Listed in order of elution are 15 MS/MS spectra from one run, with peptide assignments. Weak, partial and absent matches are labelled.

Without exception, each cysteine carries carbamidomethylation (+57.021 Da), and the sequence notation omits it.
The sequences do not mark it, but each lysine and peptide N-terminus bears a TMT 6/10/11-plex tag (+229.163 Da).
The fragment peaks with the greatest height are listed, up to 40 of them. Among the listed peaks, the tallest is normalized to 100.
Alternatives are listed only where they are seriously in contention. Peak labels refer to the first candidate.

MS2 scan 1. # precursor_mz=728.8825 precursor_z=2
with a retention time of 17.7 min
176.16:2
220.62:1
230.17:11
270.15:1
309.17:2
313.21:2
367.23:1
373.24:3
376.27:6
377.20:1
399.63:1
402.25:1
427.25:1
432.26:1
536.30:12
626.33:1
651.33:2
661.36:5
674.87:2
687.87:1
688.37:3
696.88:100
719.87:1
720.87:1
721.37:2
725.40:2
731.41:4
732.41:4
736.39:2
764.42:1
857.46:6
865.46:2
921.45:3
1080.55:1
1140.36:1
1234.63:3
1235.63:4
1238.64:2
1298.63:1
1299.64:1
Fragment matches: y1 +K = 376.27, y2 +C = 536.30, y3 +D = 651.33, y4 +L = 764.42, y5 +T = 865.46, y7 +NT = 1080.55, b1 +M[+15.9949] = 377.20, b6 = 921.45, b2-CH4SO = 427.25, b6-CH4SO = 857.46, p-CH4SO^2 = 696.88, p-H2O^2 = 719.87, cleaved tag = 230.17
Plausible peptides:
1) M[+15.9949]NTTLDCK (confidence 0.90)

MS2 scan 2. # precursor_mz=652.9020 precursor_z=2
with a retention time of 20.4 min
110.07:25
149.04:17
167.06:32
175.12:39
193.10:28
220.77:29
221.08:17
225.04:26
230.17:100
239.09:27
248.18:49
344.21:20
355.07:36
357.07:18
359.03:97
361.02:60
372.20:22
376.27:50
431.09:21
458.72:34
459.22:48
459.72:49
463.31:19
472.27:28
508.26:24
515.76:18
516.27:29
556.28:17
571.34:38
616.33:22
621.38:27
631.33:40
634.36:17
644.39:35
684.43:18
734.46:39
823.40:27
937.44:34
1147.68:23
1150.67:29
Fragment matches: y1 +K = 376.27, y2 +S = 463.31, y5 +ISA = 734.46, b1 +N = 344.21, b2 +Q = 472.27, b3 +V = 571.34, b4 +I = 684.43, p-NH3^2 = 644.39, cleaved tag = 230.17
Plausible peptides:
1) NQVISASK (confidence 0.99)

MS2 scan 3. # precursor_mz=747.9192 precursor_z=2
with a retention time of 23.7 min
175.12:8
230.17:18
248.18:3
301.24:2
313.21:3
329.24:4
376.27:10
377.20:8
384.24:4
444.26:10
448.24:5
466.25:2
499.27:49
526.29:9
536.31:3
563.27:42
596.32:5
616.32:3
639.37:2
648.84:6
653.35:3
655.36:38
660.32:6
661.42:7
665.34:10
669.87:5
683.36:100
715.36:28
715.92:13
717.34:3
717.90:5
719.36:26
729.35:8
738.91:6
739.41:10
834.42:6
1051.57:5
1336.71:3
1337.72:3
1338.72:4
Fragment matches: y1 +R = 175.12, y3 +KE = 661.42, y7 = 1051.57, y7^2 = 526.29, b1 +V = 329.24, b2 +D = 444.26, b6 = 834.42, a1 = 301.24, p-H2O^2 = 738.91, p-NH3^2 = 739.41, cleaved tag = 230.17
Plausible peptides:
1) VDFGADKER (confidence 0.90)

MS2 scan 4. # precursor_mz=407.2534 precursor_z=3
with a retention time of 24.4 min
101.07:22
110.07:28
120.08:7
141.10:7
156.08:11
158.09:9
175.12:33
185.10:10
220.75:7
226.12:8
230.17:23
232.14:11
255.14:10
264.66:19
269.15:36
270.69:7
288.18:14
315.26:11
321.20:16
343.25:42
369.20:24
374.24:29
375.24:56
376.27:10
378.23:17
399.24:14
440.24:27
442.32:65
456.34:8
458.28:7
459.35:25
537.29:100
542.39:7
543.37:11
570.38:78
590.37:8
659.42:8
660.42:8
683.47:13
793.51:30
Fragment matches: y1 +R = 175.12, y2 +G = 232.14, y3 +H = 369.20, y3^2 = 185.10, y4 +A = 440.24, y5 +P = 537.29, y5^2 = 269.15, b1 +I = 343.25, b2 +V = 442.32, b3 +Q = 570.38, b4 +L = 683.47, y1-NH3 = 158.09, a1 = 315.26, a3 = 542.39, immonium Q = 101.07, immonium H = 110.07, cleaved tag = 230.17
Plausible peptides:
1) IVQLPAHGR (confidence 0.99)

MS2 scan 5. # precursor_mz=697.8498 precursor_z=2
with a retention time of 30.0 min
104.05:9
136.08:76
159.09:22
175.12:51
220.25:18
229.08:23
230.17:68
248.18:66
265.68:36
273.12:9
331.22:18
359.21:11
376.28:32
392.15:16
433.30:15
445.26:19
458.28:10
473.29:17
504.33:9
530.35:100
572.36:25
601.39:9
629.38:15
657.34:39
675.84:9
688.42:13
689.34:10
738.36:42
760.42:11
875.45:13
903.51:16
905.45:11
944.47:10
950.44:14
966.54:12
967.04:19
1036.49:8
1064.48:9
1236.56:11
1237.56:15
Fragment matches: y1 +R = 175.12, y5 = 738.36, y7 +PD = 950.44, y8 +N = 1064.48, b1 +T = 331.22, b2 +N = 445.26, b4 +PD = 657.34, b6 +FT = 905.45, p-NH3^2 = 689.34, immonium W = 159.09, cleaved tag = 230.17
Plausible peptides:
1) TNPDFTWER (confidence 0.99)

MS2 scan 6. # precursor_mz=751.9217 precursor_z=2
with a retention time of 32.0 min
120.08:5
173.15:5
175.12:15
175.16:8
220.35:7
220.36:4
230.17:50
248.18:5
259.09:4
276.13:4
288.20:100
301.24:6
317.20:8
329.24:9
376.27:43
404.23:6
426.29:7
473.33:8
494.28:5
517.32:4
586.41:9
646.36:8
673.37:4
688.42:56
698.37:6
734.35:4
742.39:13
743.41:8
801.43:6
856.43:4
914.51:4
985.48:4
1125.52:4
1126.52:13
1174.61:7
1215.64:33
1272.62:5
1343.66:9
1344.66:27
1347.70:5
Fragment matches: y1 +R = 175.12, y2 +I = 288.20, y11 = 1174.61, b1 +V = 329.24, b5 = 673.37, b6 +Q = 801.43, b7 +I = 914.51, b10 +SVD = 1215.64, a1 = 301.24, p-NH3^2 = 743.41, cleaved tag = 230.17
Plausible peptides:
1) VGGTEQISVDIR (confidence 0.99)

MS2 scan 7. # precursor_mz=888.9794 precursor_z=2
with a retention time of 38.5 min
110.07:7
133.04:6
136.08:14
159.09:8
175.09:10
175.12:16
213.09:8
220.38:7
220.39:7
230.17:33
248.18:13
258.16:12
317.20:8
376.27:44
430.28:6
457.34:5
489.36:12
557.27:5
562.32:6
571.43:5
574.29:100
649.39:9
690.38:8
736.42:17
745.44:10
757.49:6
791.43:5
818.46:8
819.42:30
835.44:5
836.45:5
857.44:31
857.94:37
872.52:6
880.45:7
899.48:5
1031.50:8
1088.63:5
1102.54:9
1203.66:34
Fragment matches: y1 +R = 175.12, y5 = 574.29, b1 +S = 317.20, b2 +L = 430.28, b8 = 1088.63, b9 +D = 1203.66, y5-NH3 = 557.27, cleaved tag = 230.17
Plausible peptides:
1) SLGQNFLVDPNTSR (confidence 0.90)

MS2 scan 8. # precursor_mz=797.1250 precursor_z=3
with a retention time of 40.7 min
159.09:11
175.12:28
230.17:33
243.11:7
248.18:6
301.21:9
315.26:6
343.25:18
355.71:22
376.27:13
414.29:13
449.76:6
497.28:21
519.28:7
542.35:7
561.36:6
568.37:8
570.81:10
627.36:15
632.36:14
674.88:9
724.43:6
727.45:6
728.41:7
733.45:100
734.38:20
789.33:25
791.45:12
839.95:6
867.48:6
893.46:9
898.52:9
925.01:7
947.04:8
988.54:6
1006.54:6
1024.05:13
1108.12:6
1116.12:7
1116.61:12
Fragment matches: y1 +R = 175.12, y4 +PPQ = 497.28, y6^2 +GR = 355.71, y18^2 = 988.54, y19^2 +A = 1024.05, b1 +L = 343.25, b2 +A = 414.29, b3 +Q = 542.35, b5 +GE = 728.41, b7 +AV = 898.52, b16^2 = 947.04, b19^2 +PPQ = 1108.12, y8-NH3 = 893.46, y9-NH3 = 1006.54, a1 = 315.26, p-NH3^3 = 791.45, cleaved tag = 230.17
Plausible peptides:
1) LAQGEAVQNLLIAEGRPPQR (confidence 0.90)

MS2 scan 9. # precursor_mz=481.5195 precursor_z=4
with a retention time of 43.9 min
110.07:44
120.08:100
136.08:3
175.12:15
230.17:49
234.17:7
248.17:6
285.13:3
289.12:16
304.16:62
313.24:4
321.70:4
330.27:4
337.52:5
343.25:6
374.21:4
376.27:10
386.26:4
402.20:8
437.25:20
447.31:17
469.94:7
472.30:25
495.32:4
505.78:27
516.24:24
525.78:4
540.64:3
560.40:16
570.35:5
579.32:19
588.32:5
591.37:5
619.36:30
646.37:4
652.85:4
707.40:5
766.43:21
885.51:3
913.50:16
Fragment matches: y1 +R = 175.12, y2 +E = 304.16, y4 +PD = 516.24, y5^2 +K = 437.25, y6^2 +H = 505.78, y6^3 = 337.52, y7^2 +F = 579.32, y8^2 +F = 652.85, b1 +L = 343.25, b2 +E = 472.30, b3 +F = 619.36, b4 +F = 766.43, b5 +F = 913.50, b6^2 +H = 525.78, b7^3 +K = 469.94, b9^3 +PD = 540.64, a3 = 591.37, a5 = 885.51, FH internal = 285.13, HK internal = 495.32, KPD internal = 570.35, HKPD internal = 707.40, immonium H = 110.07, immonium F = 120.08, cleaved tag = 230.17
Plausible peptides:
1) LEFFFHKPDER (confidence 0.99)

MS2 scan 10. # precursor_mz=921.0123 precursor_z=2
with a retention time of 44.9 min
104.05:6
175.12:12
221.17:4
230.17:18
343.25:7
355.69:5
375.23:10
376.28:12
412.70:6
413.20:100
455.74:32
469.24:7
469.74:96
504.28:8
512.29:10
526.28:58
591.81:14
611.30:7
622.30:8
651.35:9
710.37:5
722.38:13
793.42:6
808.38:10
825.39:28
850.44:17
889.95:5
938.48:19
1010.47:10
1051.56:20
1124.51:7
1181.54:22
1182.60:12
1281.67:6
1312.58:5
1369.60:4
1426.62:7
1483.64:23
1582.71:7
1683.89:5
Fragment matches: y1 +K = 376.28, b1 +I = 343.25, immonium M = 104.05, cleaved tag = 230.17
Plausible peptides:
1) ITGTFQNITEMK (confidence 0.60)
2) anything else (confidence 0.40)

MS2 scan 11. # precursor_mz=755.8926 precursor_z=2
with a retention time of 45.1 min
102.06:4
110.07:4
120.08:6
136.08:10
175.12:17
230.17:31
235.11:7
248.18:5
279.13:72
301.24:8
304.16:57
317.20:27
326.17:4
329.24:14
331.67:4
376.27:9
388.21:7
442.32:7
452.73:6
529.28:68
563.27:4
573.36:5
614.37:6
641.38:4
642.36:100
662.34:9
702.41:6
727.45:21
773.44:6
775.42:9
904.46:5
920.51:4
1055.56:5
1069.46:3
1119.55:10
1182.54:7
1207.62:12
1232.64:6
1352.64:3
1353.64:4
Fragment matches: y1 +R = 175.12, y2 +E = 304.16, y9 = 1069.46, y10 +L = 1182.54, b1 +V = 329.24, b2 +L = 442.32, b3 +M = 573.36, b4 +E = 702.41, b5 +A = 773.44, b6 +F = 920.51, b9 +TAD = 1207.62, a1 = 301.24, immonium E = 102.06, immonium F = 120.08, cleaved tag = 230.17
Plausible peptides:
1) VLMEAFTADER (confidence 0.99)

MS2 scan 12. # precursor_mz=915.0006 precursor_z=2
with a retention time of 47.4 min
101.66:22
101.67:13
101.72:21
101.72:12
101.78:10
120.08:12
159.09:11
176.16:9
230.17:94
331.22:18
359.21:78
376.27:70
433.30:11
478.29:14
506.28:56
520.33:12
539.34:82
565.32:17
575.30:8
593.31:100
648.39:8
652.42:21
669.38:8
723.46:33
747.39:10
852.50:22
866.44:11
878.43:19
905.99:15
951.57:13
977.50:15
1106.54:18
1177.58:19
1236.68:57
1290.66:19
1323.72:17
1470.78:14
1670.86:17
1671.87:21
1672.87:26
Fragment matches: y1 +K = 376.27, y2 +Y = 539.34, y3 +I = 652.42, y4 +A = 723.46, y5 +E = 852.50, y6 +V = 951.57, y9 +PGM = 1236.68, y10 +S = 1323.72, y11 +F = 1470.78, b1 +E = 359.21, b2 +F = 506.28, b3 +S = 593.31, b5 +PG = 747.39, b6 +M = 878.43, b7 +V = 977.50, b8 +E = 1106.54, b9 +A = 1177.58, b10 +I = 1290.66, b3-H2O = 575.30, a1 = 331.22, a2 = 478.29, a3 = 565.32, p-H2O^2 = 905.99, immonium F = 120.08, cleaved tag = 230.17
Plausible peptides:
1) EFSPGMVEAIYK (confidence 0.99)

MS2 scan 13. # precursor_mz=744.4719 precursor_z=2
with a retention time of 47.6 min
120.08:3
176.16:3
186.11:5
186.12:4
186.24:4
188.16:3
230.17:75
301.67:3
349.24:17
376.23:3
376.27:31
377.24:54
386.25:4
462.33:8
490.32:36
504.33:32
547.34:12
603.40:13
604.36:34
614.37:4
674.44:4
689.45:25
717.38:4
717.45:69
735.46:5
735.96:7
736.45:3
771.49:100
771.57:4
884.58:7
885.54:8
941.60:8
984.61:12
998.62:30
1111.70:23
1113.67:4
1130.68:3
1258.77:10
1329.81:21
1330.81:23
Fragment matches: y1 +K = 376.27, y2 +Q = 504.33, y3 +V = 603.40, y4 +A = 674.44, y5 +P = 771.49, y5^2 = 386.25, y6 +L = 884.58, y7 +G = 941.60, y8 +G = 998.62, y9 +L = 1111.70, b1 +F = 377.24, b2 +L = 490.32, b3 +G = 547.34, b4 +G = 604.36, b5 +L = 717.45, b7 +PA = 885.54, b8 +V = 984.61, a1 = 349.24, a2 = 462.33, a5 = 689.45, p-H2O^2 = 735.46, p-NH3^2 = 735.96, immonium F = 120.08, cleaved tag = 230.17
Plausible peptides:
1) FLGGLPAVQK (confidence 0.99)

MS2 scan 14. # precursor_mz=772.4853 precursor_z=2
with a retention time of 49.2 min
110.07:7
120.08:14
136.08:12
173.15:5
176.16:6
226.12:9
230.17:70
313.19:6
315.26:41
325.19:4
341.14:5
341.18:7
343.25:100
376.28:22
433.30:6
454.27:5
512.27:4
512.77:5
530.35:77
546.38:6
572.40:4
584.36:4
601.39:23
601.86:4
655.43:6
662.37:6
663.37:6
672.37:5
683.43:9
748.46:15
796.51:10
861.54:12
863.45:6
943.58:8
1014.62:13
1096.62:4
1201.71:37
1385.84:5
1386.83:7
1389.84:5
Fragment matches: y1 +K = 376.28, y2 +G = 433.30, y3 +P = 530.35, y4 +A = 601.39, y5 +F = 748.46, y6 +L = 861.54, y10 = 1201.71, b1 +L = 343.25, b4 +PSG = 584.36, b5 +V = 683.43, b6 +L = 796.51, b7 +F = 943.58, b8 +A = 1014.62, a1 = 315.26, a5 = 655.43, APG internal = 226.12, PSGV internal = 341.18, PSGVL internal = 454.27, immonium F = 120.08, cleaved tag = 230.17
Plausible peptides:
1) LPSGVLFAPGK (confidence 0.99)

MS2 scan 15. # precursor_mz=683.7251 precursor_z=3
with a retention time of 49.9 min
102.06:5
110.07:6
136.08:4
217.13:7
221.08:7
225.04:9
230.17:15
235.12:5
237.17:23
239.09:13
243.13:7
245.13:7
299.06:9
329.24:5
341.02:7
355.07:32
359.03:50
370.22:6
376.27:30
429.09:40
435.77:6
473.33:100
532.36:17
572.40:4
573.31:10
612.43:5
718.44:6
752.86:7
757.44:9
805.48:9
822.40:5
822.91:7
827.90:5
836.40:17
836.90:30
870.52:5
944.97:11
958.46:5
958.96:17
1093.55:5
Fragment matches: y1 +K = 376.27, y3 +GV = 532.36, y4 +W = 718.44, y5 +S = 805.48, b6 = 757.44, b7 +L = 870.52, cleaved tag = 230.17
Plausible peptides:
1) ANVATALQM[+15.9949]VSWGVK (confidence 0.90)

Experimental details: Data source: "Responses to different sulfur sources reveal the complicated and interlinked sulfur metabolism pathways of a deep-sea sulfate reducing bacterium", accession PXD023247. The sample analysed here came from Oceanidesulfovibrio marinus. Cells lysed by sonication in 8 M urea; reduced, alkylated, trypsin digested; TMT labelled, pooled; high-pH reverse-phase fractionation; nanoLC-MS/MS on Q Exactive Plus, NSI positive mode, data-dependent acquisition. Digestion of the proteins employed trypsin. Spectra were acquired by HCD fragmentation; the instrument was Q Exactive Plus.